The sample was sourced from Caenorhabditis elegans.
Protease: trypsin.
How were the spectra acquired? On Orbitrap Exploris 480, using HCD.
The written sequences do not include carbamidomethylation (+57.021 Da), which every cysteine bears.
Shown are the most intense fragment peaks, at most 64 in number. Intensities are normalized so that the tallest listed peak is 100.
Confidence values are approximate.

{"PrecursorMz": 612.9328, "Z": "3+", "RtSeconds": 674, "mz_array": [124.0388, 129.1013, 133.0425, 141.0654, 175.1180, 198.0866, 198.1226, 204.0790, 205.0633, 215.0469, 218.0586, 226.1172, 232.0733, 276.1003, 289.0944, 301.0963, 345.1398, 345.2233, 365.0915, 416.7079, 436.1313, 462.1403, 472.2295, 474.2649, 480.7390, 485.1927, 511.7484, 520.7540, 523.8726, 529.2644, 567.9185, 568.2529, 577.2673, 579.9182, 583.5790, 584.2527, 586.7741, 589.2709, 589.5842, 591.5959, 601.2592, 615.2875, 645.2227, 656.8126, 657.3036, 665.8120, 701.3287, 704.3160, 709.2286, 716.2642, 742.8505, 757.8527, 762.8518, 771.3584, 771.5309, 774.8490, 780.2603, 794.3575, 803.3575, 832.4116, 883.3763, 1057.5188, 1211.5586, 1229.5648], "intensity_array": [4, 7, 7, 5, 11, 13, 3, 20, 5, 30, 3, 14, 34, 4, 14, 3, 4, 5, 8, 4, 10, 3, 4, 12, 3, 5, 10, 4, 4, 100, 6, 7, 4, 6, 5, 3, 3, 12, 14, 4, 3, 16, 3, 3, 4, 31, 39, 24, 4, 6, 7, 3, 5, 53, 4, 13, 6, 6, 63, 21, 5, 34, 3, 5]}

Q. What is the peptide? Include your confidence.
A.
1. ACGM(ox)ATGDPQKDDEAVR [99%]

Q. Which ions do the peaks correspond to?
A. 133.0425: imm(C(cam)); 175.1180: y1; 198.1226: PQ-CO internal; 204.0790: a2; 205.0633: GM(ox) internal; 218.0586: CG internal; 226.1172: PQ internal; 232.0733: b2; 276.1003: GM(ox)A internal; 289.0944: b3; 345.1398: ATGD internal; 345.2233: y3; 365.0915: CGM(ox) internal; 416.7079: y7++; 436.1313: b4; 472.2295: y8-NH3++; 474.2649: y4; 480.7390: y8++; 520.7540: y9-NH3++; 529.2644: y9++; 586.7741: y10++; 591.5959: precursor-CH4SO+++; 615.2875: y11++; 656.8126: y12-H2O++; 657.3036: y12-NH3++; 665.8120: y12++; 701.3287: y13++; 704.3160: y6; 716.2642: b8-CH4SO; 742.8505: y14-CH4SO++; 771.3584: y15-CH4SO++; 774.8490: y14++; 780.2603: b8; 794.3575: y15-H2O++; 803.3575: y15++; 832.4116: y7; 883.3763: y16++; 1057.5188: y9; 1211.5586: y11-H2O; 1229.5648: y11